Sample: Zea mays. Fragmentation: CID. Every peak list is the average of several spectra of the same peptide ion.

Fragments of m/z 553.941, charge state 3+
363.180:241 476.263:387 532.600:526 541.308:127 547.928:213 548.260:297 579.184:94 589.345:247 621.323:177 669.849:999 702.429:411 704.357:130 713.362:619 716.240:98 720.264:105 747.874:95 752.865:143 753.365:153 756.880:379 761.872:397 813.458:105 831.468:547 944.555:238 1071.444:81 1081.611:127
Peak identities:
ion	m/z
y3	363.180
y4	476.263
precursor-CH4SO³⁺	532.600
y9²⁺	541.308
precursor-H2O³⁺	547.928
precursor-NH3³⁺	548.260
b5	579.184
y5	589.345
y10²⁺	621.323
y11²⁺	669.849
y6	702.429
y12-H2O²⁺	704.357
y12²⁺	713.362
b6	716.240
y13-H2O²⁺	747.874
y13²⁺	756.880
y7-H2O	813.458
y7	831.468
y8	944.555
b9	1071.444
y9	1081.611
What it could be:
1. M(+15.99)SSPC(+57.02)HIELILSEK, secure, 99%
Source protein: Large ribosomal subunit protein uL22 (RPL17, O48557)
Location: 141-154
Organism: Zea mays
Residues whose order the peaks leave open: S12-K14